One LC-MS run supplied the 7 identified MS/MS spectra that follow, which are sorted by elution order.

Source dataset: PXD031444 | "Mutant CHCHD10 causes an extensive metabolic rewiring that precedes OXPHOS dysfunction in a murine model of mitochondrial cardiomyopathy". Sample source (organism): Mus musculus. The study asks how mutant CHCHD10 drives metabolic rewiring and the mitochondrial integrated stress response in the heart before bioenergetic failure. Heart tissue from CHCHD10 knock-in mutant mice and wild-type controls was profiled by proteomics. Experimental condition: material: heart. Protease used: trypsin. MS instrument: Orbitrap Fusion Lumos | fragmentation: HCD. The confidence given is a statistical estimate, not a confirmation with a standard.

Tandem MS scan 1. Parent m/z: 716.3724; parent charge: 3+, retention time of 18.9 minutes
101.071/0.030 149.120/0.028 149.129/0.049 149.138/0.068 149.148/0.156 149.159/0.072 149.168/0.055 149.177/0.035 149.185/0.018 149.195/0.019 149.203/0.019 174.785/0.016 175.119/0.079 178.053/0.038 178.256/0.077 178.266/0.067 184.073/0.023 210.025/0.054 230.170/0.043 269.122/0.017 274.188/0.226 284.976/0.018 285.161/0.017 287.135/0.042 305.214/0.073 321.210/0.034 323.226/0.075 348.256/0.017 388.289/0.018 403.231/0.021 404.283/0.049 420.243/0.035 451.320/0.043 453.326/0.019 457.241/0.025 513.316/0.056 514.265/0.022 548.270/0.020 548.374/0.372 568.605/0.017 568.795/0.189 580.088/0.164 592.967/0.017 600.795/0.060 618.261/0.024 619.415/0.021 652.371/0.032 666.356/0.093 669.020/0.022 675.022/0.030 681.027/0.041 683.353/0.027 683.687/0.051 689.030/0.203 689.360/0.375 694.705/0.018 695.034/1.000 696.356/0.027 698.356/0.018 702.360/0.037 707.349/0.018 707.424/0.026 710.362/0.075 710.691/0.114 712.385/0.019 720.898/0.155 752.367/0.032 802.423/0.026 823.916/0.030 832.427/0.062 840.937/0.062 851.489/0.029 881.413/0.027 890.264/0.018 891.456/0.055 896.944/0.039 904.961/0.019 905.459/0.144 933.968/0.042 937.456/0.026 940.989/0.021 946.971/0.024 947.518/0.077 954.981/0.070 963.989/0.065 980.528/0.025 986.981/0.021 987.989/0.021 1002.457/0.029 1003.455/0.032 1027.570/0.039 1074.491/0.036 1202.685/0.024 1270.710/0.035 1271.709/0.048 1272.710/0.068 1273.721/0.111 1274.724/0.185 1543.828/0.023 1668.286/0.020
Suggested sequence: [+304.2071]-DRLEEVREHM[+15.9949]EEVR, good
Bond coverage: 6 of 13; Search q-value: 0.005; Observed mass: 2146.095 Da
Ion assignments: 175.119: y1+, 274.188: y2+, 305.214: intact tag, 403.231: y3+, 420.243: b1+, 514.265: y4-H2O+, 568.795: y9-CH4SO++, 600.795: y9++, 695.034: precursor-CH4SO+++, 710.362: precursor-H2O+++, 710.691: precursor-NH3+++, 752.367: y6-CH4SO+, 881.413: y7-CH4SO+, 937.456: b12++, 947.518: b5+, 986.981: b13++, 1202.685: b7+

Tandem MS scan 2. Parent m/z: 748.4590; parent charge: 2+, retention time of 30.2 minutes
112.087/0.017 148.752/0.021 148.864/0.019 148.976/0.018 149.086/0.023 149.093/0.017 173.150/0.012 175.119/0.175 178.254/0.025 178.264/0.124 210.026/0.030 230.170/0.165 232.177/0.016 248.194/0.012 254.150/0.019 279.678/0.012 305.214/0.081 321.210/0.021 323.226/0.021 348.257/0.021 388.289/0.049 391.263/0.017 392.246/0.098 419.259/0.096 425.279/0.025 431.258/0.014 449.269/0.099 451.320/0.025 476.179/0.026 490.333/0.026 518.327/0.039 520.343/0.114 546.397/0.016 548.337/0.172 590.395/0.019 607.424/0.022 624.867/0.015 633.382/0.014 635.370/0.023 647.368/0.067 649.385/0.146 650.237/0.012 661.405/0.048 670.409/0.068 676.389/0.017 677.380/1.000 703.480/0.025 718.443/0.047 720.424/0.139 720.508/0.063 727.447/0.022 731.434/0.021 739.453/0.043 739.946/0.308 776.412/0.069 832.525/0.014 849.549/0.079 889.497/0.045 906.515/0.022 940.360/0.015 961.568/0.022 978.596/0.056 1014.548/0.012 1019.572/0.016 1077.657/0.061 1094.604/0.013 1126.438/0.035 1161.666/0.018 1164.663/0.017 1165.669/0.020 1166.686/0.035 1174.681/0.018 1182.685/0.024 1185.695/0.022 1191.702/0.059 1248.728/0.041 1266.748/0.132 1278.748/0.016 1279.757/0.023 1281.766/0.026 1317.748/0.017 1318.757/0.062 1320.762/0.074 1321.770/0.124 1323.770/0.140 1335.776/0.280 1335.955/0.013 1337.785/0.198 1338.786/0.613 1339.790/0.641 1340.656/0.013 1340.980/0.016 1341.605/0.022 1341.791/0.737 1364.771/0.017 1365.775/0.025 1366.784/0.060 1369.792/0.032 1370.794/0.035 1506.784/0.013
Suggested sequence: [+304.2071]-NVEELK[+304.2071]R, firm
Bond coverage: 6 of 6; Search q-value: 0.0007; Observed mass: 1494.903 Da
Ion assignments: 112.087: imm(R-NH3), 175.119: y1+, 305.214: intact tag, 391.263: a1+, 419.259: b1+, 425.279: y4++, 490.333: a2+, 518.327: b2+, 590.395: y2-NH3+, 607.424: y2+, 647.368: b3+, 661.405: b6++, 703.480: y3-NH3+, 720.508: y3+, 739.453: precursor-H2O++, 739.946: precursor-NH3++, 776.412: b4+, 832.525: y4-NH3+, 849.549: y4+, 889.497: b5+, 961.568: y5-NH3+, 978.596: y5+, 1077.657: y6+

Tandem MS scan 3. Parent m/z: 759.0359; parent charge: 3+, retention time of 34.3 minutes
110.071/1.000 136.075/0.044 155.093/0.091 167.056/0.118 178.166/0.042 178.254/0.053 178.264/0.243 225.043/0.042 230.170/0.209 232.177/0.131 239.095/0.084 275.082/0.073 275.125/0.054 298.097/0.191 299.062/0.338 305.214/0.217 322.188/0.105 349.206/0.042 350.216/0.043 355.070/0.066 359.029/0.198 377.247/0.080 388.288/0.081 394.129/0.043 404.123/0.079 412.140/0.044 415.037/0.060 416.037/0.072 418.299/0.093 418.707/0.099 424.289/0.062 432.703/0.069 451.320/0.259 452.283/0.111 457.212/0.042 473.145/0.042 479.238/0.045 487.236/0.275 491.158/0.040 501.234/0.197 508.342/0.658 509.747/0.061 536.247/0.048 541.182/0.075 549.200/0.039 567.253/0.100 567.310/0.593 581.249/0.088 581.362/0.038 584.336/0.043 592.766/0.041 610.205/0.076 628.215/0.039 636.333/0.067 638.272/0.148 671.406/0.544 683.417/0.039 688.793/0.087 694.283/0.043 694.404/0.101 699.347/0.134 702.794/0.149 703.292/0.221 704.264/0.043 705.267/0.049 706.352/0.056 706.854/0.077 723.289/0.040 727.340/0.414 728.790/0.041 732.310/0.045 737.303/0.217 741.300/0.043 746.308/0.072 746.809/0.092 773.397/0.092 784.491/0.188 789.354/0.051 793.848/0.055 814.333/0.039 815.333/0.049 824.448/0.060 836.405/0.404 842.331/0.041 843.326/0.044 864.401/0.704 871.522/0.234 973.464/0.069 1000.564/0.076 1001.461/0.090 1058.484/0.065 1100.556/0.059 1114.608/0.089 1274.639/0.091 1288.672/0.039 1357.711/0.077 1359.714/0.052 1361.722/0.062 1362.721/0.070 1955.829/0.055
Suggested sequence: [+304.2071]-FDC[+57.0215]HHC[+57.0215]NESLYGK[+304.2071], firm
Bond coverage: 12 of 12; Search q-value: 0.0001; Observed mass: 2274.086 Da
Ion assignments: 110.071: imm(H), 136.075: imm(Y), 275.082: int. C[+57.0215]N, 275.125: int. HH, 298.097: int. C[+57.0215]H, 305.214: intact tag, 404.123: int. C[+57.0215]NE, 412.140: int. HC[+57.0215]N, 424.289: a1+, 432.703: b4++, 451.320: y1+, 452.283: b1+, 491.158: int. C[+57.0215]NES, 501.234: b5++, 508.342: y2+, 541.182: int. HC[+57.0215]NE, 549.200: int. HHC[+57.0215]N, 567.310: b2+, 581.249: b6++, 638.272: b7++, 671.406: y3+, 694.283: b8-NH3++, 699.347: a3+, 702.794: b8++, 703.292: b8++ isotope, 706.352: y9++, 706.854: y9++ isotope, 727.340: b3+, 737.303: b9-H2O++, 746.308: b9++, 746.809: b9++ isotope, 784.491: y4+, 793.848: b10-H2O++, 836.405: a4+, 864.401: b4+, 871.522: y5+, 973.464: a5+, 1000.564: y6+, 1001.461: b5+, 1114.608: y7+, 1274.639: y8+

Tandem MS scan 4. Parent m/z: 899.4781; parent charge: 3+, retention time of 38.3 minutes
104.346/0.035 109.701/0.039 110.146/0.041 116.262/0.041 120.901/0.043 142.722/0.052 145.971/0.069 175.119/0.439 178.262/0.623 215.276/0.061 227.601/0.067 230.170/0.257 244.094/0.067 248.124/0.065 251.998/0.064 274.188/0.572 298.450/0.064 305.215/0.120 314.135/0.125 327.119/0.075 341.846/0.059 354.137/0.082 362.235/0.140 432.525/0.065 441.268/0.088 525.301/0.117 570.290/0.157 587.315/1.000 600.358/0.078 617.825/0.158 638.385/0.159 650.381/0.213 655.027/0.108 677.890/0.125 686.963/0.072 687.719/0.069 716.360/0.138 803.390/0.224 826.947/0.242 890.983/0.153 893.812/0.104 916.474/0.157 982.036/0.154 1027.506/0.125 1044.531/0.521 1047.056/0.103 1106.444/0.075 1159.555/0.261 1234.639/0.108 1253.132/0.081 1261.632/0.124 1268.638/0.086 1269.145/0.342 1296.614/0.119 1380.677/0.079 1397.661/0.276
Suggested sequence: [+304.2071]-GYLNK[+304.2071]DTHDQLSEPSEVR, firm
Bond coverage: 13 of 17; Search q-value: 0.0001; Observed mass: 2695.412 Da
Ion assignments: 175.119: y1+, 244.094: int. DQ, 274.188: y2+, 305.215: intact tag, 314.135: int. SEP, 362.235: b1+, 525.301: b2+, 570.290: y5-NH3+, 587.315: y5+, 638.385: b3+, 650.381: b6++, 716.360: y6+, 803.390: y7+, 826.947: b9++, 890.983: b10++, 916.474: y8+, 982.036: b12-H2O++, 1027.506: y9-NH3+, 1044.531: y9+, 1159.555: y10+, 1253.132: b17-NH3++, 1296.614: y11+, 1397.661: y12+

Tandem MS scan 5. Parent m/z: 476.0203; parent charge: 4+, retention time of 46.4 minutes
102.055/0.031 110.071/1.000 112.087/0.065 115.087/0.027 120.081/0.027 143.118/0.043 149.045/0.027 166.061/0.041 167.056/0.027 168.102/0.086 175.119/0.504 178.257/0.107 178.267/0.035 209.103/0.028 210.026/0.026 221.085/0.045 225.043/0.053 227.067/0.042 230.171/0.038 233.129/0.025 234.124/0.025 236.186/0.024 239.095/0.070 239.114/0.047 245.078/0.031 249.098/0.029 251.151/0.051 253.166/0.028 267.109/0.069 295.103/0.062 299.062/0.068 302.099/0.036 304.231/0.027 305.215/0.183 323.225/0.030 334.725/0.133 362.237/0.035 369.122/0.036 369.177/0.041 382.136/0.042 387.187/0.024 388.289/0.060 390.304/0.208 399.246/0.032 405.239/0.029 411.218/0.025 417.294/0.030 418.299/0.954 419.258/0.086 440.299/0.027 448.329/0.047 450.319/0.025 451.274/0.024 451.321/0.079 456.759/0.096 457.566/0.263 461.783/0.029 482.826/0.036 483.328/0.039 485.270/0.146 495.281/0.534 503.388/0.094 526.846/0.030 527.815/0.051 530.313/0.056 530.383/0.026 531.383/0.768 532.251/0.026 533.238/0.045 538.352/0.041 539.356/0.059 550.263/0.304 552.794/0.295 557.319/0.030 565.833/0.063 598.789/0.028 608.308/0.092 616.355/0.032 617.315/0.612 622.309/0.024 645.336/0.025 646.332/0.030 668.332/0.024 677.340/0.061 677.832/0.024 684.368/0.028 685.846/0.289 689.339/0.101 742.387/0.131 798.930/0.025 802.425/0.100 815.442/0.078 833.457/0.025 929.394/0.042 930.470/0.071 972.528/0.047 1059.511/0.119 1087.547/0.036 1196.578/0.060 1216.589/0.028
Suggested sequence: [+304.2071]-LIHEDGIIRPYDR, firm
Bond coverage: 8 of 12; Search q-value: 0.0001; Observed mass: 1900.052 Da
Ion assignments: 102.055: imm(E), 110.071: imm(H), 112.087: imm(R-NH3), 175.119: y1+, 227.067: int. ED-H2O, 239.114: int. HE-CO, 245.078: int. ED, 249.098: int. HE-H2O, 251.151: int. IH, 267.109: int. HE, 302.099: int. EDG, 305.215: intact tag, 334.725: b3++, 382.136: int. HED, 390.304: a1+, 399.246: b4++, 418.299: b1+, 440.299: int. GIIR, 451.274: b9+++, 456.759: b5++, 457.566: y11+++, 485.270: b6++, 495.281: y8++, 503.388: a2+, 530.313: int. IRPY, 531.383: b2+, 532.251: y4-H2O+, 533.238: y4-NH3+, 550.263: y4+, 552.794: y9++, 608.308: y10-H2O++, 617.315: y10++, 685.846: y11++, 689.339: y5-NH3+, 742.387: y12++, 802.425: y6-NH3+, 972.528: y8-NH3+, 1087.547: y9-NH3+, 1216.589: y10-NH3+

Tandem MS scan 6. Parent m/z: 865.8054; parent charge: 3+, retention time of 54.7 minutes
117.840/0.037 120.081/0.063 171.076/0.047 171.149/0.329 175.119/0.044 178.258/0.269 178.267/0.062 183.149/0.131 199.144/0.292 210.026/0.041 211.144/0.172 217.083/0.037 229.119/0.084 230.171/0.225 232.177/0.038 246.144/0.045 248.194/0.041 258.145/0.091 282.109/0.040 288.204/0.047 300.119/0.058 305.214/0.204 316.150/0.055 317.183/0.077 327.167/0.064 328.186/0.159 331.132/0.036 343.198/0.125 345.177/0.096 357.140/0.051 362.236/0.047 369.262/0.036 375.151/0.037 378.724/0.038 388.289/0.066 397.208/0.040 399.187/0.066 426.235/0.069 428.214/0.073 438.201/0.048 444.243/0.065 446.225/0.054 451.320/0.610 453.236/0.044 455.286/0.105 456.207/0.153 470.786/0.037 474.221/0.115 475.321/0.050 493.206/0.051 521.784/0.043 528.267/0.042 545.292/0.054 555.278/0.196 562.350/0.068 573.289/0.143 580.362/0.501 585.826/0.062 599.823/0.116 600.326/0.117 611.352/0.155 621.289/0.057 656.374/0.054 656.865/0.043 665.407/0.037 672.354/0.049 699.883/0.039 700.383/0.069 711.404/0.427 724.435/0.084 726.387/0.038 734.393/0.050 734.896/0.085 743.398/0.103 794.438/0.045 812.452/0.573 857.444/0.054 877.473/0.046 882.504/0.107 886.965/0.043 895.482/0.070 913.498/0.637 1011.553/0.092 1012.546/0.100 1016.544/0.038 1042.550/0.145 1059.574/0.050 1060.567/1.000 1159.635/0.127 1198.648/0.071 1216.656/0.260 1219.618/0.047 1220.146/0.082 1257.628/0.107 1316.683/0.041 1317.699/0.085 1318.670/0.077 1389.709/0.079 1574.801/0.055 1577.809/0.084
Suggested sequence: [+304.2071]-K[+304.2071]GDC[+57.0215]EISSVEGTLC[+57.0215]K[+304.2071], firm
Bond coverage: 10 of 14; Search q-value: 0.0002; Observed mass: 2594.394 Da
Ion assignments: 305.214: intact tag, 369.262: b1++, 451.320: y1+, 455.286: b3++, 599.823: b5++, 600.326: b5++ isotope, 611.352: y2+, 699.883: b7++, 724.435: y3+, 734.393: b8-H2O++, 734.896: b8-H2O++ isotope, 743.398: b8++, 882.504: y5+, 1011.553: y6+, 1198.648: b5+

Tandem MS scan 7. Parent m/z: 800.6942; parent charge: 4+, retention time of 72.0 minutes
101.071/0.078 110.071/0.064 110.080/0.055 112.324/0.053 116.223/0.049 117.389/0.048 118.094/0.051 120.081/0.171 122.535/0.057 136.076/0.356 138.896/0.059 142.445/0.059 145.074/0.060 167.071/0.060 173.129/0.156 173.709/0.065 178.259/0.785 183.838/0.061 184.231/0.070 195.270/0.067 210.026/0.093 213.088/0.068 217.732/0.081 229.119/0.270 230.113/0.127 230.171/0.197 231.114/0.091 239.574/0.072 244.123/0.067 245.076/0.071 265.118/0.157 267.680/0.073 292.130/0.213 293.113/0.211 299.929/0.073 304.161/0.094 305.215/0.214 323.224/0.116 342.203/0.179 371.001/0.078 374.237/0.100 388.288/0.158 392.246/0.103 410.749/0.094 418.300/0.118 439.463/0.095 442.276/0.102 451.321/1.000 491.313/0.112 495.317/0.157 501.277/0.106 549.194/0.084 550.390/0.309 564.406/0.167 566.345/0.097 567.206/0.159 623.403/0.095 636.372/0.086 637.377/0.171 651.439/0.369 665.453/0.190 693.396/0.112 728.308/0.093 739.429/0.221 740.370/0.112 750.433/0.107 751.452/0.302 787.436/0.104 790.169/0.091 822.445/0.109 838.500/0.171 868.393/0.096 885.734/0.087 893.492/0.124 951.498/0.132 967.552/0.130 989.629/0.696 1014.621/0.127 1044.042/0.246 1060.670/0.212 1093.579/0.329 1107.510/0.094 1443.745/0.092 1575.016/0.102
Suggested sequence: [+304.2071]-SVFTVEGAEK[+304.2071]EDEGVYTVTVK[+304.2071], firm
Bond coverage: 11 of 20; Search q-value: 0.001; Observed mass: 3198.748 Da
Ion assignments: 120.081: imm(F), 136.076: imm(Y), 305.215: intact tag, 392.246: b1+, 451.321: y1+, 491.313: b2+, 550.390: y2+, 651.439: y3+, 739.429: b4+, 838.500: b5+, 893.492: b11++, 967.552: b6+, 1014.621: y6+, 1044.042: b14++, 1093.579: b15++